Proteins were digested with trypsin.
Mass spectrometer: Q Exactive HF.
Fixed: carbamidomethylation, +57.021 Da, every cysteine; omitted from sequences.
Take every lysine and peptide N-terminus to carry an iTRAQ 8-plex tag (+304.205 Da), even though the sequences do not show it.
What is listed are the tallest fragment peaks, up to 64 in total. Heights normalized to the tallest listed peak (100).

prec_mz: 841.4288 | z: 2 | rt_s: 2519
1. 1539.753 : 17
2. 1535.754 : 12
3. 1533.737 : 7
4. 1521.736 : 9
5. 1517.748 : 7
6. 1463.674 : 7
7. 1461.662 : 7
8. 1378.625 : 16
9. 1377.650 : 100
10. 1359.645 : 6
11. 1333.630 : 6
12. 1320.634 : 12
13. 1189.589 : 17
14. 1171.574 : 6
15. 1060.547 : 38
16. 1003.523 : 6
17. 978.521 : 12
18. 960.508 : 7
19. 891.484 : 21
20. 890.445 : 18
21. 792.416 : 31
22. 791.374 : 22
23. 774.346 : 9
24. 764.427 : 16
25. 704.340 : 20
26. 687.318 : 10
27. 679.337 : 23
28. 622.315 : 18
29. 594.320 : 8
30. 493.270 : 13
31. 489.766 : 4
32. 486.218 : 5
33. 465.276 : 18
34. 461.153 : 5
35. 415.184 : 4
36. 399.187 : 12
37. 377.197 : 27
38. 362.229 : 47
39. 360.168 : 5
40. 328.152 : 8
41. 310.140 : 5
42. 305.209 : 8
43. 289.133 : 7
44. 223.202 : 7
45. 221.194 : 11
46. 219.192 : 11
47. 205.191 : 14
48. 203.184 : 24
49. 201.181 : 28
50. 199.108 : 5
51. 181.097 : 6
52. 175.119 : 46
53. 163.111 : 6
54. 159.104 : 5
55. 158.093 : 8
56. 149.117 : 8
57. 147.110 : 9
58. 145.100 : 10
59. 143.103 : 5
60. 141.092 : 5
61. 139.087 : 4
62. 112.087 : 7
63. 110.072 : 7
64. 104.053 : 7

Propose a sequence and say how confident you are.
GMEGLVSPTEAMR, probability 0.99

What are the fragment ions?
175.12: y_1
377.20: y_3
704.34: y_6
791.37: y_7
890.45: y_8
1003.52: y_9
1060.55: y_10
1189.59: y_11
1320.63: y_12
362.23: b_1
493.27: b_2
622.32: b_3
679.34: b_4
792.42: b_5
891.48: b_6
978.52: b_7
158.09: y_1-NH3
289.13: y_2-NH3
360.17: y_3-NH3
687.32: y_6-NH3
774.35: y_7-NH3
1171.57: y_11-H2O
960.51: b_7-H2O
465.28: a_2
594.32: a_3
764.43: a_5
181.10: int PT-H2O
199.11: int PT
310.14: int PTE-H2O
328.15: int PTE
399.19: int PTEA
415.18: int SPTE
104.05: M immonium
112.09: R-NH3 immonium

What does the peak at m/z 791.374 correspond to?
mz=791.374; ion=y_7; description=the last 7 residues (SPTEAMR), charge 1+